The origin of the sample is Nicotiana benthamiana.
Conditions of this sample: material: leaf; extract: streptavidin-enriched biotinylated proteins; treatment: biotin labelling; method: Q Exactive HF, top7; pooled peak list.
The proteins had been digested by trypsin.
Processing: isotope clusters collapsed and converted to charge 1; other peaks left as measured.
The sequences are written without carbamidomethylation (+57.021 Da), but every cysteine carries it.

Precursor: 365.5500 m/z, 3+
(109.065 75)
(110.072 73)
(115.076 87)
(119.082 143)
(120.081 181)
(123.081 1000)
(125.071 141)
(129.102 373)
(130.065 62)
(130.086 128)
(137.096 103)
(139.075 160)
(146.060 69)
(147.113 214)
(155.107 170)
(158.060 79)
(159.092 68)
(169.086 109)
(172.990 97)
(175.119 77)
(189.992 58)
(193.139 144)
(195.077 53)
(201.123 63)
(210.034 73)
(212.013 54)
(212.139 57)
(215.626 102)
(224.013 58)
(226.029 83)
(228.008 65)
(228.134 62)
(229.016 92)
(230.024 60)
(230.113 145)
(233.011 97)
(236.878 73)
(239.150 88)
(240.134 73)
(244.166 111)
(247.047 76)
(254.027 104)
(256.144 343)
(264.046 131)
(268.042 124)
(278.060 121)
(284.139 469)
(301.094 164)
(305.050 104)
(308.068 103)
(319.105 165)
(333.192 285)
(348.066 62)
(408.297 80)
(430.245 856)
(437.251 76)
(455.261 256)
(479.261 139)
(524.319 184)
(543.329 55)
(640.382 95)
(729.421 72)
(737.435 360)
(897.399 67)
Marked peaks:
* 430.245 = y3
* 129.102 = y1-H2O
* 737.435 = y6
* 333.192 = y2
* 455.261 = b4
* 147.113 = y1
* 230.113 = b2
* 130.086 = y1-NH3
* 215.626 = y3^2
* 640.382 = y5
* 437.251 = b4-H2O
* 159.092 = imm W
* 228.134 = b4^2
* 543.329 = y4
Rank 1: TQKPPLPWK
How sure: confident, 99%
Formula: C53H83N13O12
Theoretical neutral mass: 1093.6284 Da
Cleavages seen: 7 of 8
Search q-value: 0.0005
Measured neutral mass: 1093.628 Da
Order not fixed by the main ion series: T1-Q2